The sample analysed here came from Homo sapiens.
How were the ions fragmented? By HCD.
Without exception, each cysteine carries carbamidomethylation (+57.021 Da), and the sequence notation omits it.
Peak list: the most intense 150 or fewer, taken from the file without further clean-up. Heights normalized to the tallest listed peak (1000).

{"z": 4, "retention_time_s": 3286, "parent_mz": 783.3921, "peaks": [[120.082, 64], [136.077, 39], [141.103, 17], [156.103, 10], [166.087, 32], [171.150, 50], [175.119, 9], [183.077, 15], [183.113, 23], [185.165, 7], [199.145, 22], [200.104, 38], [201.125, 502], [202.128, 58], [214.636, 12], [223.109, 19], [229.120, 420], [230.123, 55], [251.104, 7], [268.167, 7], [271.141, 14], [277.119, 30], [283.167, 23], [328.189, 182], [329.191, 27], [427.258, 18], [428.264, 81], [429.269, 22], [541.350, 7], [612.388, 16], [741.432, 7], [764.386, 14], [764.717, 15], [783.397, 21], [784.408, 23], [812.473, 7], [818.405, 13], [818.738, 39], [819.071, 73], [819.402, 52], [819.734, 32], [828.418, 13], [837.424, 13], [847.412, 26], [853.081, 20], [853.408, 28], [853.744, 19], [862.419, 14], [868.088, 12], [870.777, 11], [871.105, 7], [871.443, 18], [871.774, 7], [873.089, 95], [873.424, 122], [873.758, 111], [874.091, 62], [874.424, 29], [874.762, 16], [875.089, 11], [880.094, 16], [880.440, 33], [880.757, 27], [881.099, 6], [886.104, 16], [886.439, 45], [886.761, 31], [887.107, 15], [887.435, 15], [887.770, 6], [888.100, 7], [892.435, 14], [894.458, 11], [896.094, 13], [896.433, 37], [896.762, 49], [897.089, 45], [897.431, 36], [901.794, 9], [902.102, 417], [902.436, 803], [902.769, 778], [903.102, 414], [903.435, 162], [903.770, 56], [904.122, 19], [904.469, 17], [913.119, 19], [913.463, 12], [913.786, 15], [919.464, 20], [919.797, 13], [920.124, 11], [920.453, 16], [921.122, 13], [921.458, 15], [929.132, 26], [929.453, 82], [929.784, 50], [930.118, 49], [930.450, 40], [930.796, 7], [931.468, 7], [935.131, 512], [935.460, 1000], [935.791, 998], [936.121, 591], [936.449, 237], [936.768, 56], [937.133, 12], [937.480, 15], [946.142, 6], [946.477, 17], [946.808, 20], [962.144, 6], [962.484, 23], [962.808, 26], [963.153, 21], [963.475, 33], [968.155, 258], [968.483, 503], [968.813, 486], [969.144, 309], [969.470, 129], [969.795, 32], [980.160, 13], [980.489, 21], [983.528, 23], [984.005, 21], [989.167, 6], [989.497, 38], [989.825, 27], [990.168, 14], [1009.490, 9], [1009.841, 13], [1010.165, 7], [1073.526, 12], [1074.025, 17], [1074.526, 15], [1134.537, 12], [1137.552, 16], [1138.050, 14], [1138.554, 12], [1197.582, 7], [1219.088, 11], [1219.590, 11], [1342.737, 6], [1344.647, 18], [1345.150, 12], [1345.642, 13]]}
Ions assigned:
  166.087 y1
  1134.537 y9
  818.405 y13²⁺
  764.386 y18³⁺
  818.738 y19³⁺
  873.089 y20³⁺
  902.102 y21³⁺
  935.131 y22³⁺
  968.155 y23³⁺
  229.120 b2
  328.189 b3
  427.258 b4
  968.483 b8
  946.142 b23³⁺
  989.167 b24³⁺
  277.119 y2-H2O
  931.468 y15-NH3²⁺
  1073.526 y17-NH3²⁺
  1137.552 y18-NH3²⁺
  1219.088 y19-NH3²⁺
  201.125 a2
  783.397 parent⁴⁺
  171.150 internal VV-CO
  199.145 internal VV
  223.109 internal SY-CO
  251.104 internal SY
  120.082 Imm-F
  136.077 Imm-Y
  202.128 a2 isotope
  230.123 b2 isotope
  329.191 b3 isotope
  764.717 y18³⁺ isotope
  819.071 y19³⁺ isotope
  819.402 y19³⁺ 2nd isotope
  819.734 y19³⁺ 3rd isotope
  873.424 y20³⁺ isotope
  873.758 y20³⁺ 2nd isotope
  874.091 y20³⁺ 3rd isotope
  902.436 y21³⁺ isotope
  902.769 y21³⁺ 2nd isotope
  903.102 y21³⁺ 3rd isotope
  935.460 y22³⁺ isotope
  935.791 y22³⁺ 2nd isotope
  936.121 y22³⁺ 3rd isotope
  946.477 b23³⁺ isotope
  946.808 b23³⁺ 2nd isotope
  1074.025 y17-NH3²⁺ isotope
  1074.526 y17-NH3²⁺ 2nd isotope
  1138.050 y18-NH3²⁺ isotope
  1138.554 y18-NH3²⁺ 2nd isotope
  1219.590 y19-NH3²⁺ isotope
Peptide call: DLVVSYYQFHRSLRTMSYRGTFQEF
Reliability: highly likely
Modified residues: none
Formula: C143H208N38O40S
Monoisotopic mass: 3129.5131 Da
Mass error: +8.4 ppm
Share of listed intensity explained: 72%
Bond coverage: 11 of 24
Protein's organism: Homo sapiens
Neutral mass: 3129.539 Da